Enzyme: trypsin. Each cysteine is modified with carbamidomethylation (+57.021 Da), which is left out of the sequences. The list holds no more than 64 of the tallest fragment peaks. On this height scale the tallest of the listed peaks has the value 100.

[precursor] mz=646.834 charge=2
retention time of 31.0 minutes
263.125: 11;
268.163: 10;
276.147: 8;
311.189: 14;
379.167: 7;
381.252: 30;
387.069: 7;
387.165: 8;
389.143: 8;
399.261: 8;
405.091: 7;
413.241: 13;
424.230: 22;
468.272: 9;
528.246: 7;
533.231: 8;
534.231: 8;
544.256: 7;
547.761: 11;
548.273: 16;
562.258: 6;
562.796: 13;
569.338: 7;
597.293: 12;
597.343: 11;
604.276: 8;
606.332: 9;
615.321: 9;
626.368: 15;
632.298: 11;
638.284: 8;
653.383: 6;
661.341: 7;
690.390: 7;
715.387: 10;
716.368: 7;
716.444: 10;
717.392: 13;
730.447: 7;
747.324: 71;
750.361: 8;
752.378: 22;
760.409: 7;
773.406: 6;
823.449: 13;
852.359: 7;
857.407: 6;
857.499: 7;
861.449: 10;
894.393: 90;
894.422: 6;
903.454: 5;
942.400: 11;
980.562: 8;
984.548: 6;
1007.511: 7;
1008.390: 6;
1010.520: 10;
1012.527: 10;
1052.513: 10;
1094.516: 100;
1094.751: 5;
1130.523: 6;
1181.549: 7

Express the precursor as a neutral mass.
1291.653 Da, i.e. (m/z − 1.00728) × 2.

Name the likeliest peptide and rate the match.
1. VVSIFDVENDR, 90%

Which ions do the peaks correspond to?
* 533.231 = y(4)
* 632.298 = y(5)
* 747.324 = y(6)
* 894.393 = y(7)
* 1094.516 = y(9)
* 547.761 = y(9)++
* 597.293 = y(10)++
* 399.261 = b(4)
* 387.165 = y(3)-NH3
* 268.163 = b(3)-H2O
* 381.252 = b(4)-H2O

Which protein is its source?
Transcriptional corepressor LEUNIG (LOC104212582, A0A1U7V1C4, Nicotiana sylvestris), residues 644 to 654; number of other genes with the same peptide: 7.

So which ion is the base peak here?
Ion y(9) is the peak at m/z 1094.516: the last 9 residues (SIFDVENDR), charge 1+.

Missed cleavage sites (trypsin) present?
It has none.

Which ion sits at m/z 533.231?
It is y(4) at m/z 533.231: the last 4 residues (ENDR), charge 1+.